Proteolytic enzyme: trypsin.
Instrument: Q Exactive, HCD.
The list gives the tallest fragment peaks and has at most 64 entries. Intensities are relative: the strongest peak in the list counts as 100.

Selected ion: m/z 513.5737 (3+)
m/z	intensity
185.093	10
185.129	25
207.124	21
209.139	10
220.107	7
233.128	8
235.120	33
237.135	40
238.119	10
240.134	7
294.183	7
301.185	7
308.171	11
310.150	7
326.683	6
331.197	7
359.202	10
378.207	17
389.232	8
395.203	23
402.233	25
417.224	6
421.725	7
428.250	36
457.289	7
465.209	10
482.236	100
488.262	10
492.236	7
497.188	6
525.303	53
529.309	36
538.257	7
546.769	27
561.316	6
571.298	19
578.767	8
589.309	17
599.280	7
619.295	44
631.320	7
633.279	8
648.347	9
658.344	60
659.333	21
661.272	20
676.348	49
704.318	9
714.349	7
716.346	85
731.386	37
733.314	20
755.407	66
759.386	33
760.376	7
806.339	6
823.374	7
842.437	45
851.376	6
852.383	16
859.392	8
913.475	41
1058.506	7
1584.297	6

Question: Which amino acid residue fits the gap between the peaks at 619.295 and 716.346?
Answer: The observed gap, 97.051, agrees with the residue mass of proline (P), 97.053.

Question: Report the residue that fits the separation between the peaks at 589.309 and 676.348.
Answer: The two peaks differ by 87.039; this matches serine (S), residue mass 87.032.

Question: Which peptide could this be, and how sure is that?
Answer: RPYATSM[Oxidation]PHSGYR
Confidence: 90%

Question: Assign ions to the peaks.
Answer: {"b2-NH3": 237.14, "y5++": 310.15, "a3": 389.23, "y3": 395.20, "b3": 417.22, "y4-NH3": 465.21, "y4": 482.24, "b4": 488.26, "a5": 561.32, "b5-H2O": 571.30, "b5": 589.31, "y5": 619.30, "a6": 648.35, "b6": 676.35, "y6": 716.35, "b7": 823.37, "y10-CH4SO": 1058.51}

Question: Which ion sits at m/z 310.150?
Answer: The ion at m/z 310.150 is y5++, corresponding to the last 5 residues (HSGYR), charge 2+.